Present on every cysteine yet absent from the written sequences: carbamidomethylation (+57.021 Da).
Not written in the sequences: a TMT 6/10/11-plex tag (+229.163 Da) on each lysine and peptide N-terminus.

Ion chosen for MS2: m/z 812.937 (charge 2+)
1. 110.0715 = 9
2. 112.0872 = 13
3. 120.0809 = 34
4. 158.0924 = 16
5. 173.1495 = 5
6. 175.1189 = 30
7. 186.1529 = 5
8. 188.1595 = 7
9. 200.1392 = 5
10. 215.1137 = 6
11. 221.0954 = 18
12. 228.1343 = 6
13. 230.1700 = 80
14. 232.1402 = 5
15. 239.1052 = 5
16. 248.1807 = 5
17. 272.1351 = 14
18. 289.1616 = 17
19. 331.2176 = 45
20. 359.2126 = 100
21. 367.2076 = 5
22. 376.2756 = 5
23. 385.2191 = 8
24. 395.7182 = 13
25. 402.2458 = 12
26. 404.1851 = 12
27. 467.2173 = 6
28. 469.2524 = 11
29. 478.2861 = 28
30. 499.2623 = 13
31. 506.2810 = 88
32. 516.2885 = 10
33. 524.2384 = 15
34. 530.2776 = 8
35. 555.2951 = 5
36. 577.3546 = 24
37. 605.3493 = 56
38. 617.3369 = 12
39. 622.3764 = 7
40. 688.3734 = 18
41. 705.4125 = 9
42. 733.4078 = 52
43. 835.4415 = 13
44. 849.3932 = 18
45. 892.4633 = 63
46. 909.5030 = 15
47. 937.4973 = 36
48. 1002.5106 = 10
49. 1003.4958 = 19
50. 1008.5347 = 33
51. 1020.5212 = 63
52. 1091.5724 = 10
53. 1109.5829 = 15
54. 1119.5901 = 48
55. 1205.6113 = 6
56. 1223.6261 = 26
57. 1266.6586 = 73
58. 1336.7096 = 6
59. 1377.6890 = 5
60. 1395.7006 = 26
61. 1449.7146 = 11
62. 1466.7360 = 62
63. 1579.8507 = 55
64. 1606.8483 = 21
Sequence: EFVQGFATNIGGR
Confidence: 0.99
Could also be: none
Modified residues: only the fixed ones; Observed mass: 1623.859 Da
Interpreted peaks:
ion	m/z
imm(R-NH3)	112.09
imm(F)	120.08
y1-NH3	158.09
y1	175.12
int. VQ-CO	200.14
y2-NH3	215.11
int. VQ	228.13
cleaved tag	230.17
y2	232.14
y3-NH3	272.14
y3	289.16
a1	331.22
b1	359.21
y4-NH3	385.22
y4	402.25
a2	478.29
y5-NH3	499.26
b2	506.28
y5	516.29
a3	577.35
b3	605.35
y6	617.34
y7	688.37
a4	705.41
b4	733.41
y8	835.44
y9	892.46
a6	909.50
b6	937.50
y10-H2O	1002.51
y10-NH3	1003.50
b7	1008.53
y10	1020.52
b8-H2O	1091.57
b8	1109.58
y11	1119.59
b9-H2O	1205.61
b9	1223.63
y12	1266.66
b10	1336.71

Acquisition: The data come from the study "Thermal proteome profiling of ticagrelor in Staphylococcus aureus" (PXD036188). Organism(s): Staphylococcus aureus. Peptides were produced with trypsin as the protease. The data come from Q Exactive.